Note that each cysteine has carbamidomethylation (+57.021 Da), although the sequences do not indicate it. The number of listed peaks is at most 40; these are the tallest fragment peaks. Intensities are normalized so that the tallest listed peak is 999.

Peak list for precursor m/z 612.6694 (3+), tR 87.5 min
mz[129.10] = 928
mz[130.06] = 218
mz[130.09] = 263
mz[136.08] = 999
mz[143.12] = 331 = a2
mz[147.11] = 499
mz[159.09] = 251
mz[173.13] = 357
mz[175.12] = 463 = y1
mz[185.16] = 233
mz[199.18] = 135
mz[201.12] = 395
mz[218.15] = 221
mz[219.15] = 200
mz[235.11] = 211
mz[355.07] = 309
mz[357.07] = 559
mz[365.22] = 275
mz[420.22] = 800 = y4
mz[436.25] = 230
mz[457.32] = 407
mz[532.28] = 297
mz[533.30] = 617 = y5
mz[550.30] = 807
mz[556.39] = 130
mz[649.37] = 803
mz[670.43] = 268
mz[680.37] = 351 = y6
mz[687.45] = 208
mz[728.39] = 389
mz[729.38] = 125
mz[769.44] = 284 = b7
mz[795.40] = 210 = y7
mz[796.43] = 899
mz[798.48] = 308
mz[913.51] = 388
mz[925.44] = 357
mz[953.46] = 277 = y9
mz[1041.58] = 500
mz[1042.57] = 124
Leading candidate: GLDKLLELGTDFLSTGR as its M+1 isotope
ID confidence: strong, 90%
Modifications: none | Matched intensity: 21% | Neutral mass: 1834.986 Da (M+1 peak) | Residues the ladder does not order: G1-E7, G9-T10, S14-G16

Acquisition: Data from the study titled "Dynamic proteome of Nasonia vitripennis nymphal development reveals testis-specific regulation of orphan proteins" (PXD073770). Sampled organism(s): Nasonia vitripennis. Proteins were cut into peptides with trypsin. Which instrument? Q Exactive HF.